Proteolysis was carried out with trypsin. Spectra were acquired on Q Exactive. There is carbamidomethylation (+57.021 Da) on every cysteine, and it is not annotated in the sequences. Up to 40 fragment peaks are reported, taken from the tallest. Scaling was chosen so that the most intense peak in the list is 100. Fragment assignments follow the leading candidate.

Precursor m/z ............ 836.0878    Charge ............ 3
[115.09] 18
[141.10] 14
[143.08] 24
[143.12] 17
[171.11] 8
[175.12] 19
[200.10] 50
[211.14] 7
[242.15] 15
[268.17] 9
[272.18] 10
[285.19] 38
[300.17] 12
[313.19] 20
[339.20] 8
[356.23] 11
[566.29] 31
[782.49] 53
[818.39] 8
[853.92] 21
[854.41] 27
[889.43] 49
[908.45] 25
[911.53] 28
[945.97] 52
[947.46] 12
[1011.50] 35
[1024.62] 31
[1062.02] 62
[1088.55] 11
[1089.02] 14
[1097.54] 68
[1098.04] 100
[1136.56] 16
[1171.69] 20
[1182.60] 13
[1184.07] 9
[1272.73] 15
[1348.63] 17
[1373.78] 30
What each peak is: 175.12: y1, 566.29: y4, 908.45: y7, 1136.56: y9, 1348.63: y11, 818.39: y13++, 853.92: y14++, 889.43: y15++, 945.97: y16++, 1011.50: y17++, 1062.02: y18++, 1097.54: y19++, 1182.60: y21++, 143.08: b2, 200.10: b3, 313.19: b4, 1089.02: y19-NH3++, 115.09: a2, 285.19: a4, 143.12: internal-GL-CO, 171.11: internal-GL, 242.15: internal-AGL, 854.41: y14++ iso1, 1098.04: y19++ iso1
Candidates, best first:
1) AAGLATMIAAMRPDIDNIDEYVR (0.99)
Chemical formula: C107H176N30O35S2
Mass error: +2.4 ppm
Backbone bonds with an ion: 14 of 22
Precursor neutral mass: 2505.242 Da
Residues whose order the peaks leave open: M11-R12, P13-D14, I15-D16, N17-D19, E20-V22